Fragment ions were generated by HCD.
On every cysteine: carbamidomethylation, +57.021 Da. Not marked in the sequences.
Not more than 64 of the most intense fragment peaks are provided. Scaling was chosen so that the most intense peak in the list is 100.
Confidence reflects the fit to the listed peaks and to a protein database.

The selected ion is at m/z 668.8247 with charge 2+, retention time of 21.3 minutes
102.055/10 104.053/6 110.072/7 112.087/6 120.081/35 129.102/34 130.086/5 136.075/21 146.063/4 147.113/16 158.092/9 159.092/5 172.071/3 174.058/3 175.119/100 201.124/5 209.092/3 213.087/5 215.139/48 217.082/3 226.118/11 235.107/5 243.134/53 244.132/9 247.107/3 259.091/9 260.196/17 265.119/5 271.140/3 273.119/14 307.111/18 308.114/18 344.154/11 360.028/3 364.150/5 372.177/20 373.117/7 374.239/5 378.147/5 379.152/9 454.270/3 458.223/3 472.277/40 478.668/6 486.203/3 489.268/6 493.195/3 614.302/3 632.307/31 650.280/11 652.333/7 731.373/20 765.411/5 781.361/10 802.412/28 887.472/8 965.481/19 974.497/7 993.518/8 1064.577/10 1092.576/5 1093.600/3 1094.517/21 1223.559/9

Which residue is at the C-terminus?
Lysine, symbol K.

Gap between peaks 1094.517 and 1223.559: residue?
The peaks are 129.042 apart, matching glutamate (E) with residue mass 129.043.

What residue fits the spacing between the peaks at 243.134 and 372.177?
A difference of 129.043 is observed; it matches glutamate (E), residue mass 129.043.

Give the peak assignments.
147.113,y1 +K
260.196,y2 +L
472.277,y4 +PD
632.307,y5 +C
731.373,y6 +V
802.412,y7 +A
965.481,y8 +Y
1094.517,y9 +E
1223.559,y10 +E
243.134,b2 +IE
372.177,b3 +E
129.102,y1-H2O
130.086,y1-NH3
454.270,y4-H2O
614.302,y5-H2O
215.139,a2
213.087,int PD
235.107,int YA
259.091,int EE
364.150,int EYA
373.117,int CPD
486.203,int CPDL
493.195,int EEYA
102.055,imm E
136.075,imm Y

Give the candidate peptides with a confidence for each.
IEEYAVCPDLK
Est. probability: 0.99
Runners-up: none

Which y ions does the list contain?
y1, y2, y4, y5, y6, y7, y8, y9 and y10.